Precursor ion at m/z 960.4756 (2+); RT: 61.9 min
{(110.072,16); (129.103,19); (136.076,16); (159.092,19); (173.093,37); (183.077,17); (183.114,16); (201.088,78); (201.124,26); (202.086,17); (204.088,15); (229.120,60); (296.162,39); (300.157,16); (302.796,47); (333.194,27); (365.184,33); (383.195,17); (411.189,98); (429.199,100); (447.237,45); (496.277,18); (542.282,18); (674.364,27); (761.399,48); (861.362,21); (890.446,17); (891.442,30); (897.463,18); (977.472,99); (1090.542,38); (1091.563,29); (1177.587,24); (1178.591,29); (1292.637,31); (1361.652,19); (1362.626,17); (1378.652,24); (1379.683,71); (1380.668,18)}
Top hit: EALDISNSISESGGLNWK
Est. probability: 99%
Molecular formula: C82H130N22O31
Error: +4.9 ppm
Cleavages seen: 11 of 17
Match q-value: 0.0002
Precursor neutral mass: 1918.937 Da
Identified fragments: 333.194 -> y2, 447.237 -> y3, 674.364 -> y6, 761.399 -> y7, 890.446 -> y8, 977.472 -> y9, 1090.542 -> y10, 1177.587 -> y11, 1378.652 -> y13, 201.088 -> b2, 429.199 -> b4, 542.282 -> b5, 129.103 -> y1-H2O, 1361.652 -> y13-NH3, 183.077 -> b2-H2O, 296.162 -> b3-H2O, 411.189 -> b4-H2O, 173.093 -> a2, 183.114 -> IS-H2O internal, 201.124 -> IS internal, 229.120 -> LD internal, 300.157 -> ALD internal, 159.092 -> imm(W), 1178.591 -> y11 13C

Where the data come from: Organisms in this study: Mus musculus and Rattus norvegicus. The digestion used trypsin. Fragmentation was carried out by HCD.